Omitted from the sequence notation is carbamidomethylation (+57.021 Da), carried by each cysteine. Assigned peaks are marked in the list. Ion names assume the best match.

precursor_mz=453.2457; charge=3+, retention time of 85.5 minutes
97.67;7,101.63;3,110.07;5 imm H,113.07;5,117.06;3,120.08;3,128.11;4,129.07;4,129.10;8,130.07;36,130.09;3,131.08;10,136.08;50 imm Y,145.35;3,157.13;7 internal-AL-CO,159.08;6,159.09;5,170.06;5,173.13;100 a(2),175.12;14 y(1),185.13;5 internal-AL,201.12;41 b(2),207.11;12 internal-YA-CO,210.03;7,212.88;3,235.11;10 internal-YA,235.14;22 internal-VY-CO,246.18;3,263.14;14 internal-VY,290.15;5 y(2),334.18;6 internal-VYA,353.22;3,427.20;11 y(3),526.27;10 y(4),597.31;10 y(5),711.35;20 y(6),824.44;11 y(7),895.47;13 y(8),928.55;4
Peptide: SLVYALNAVHDR
Match confidence: firm
Chemical formula: C60H96N18O18; Organism: Leishmania tarentolae; Precursor neutral mass: 1356.715 Da; Order not shown by the fragments: S1-L2, V3-Y4

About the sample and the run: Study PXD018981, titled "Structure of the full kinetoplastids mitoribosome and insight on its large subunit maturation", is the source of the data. The study's record names Leishmania tarentolae and Trypanosoma cruzi cruzi. Cleavage enzyme: trypsin. The instrument used was Q Exactive.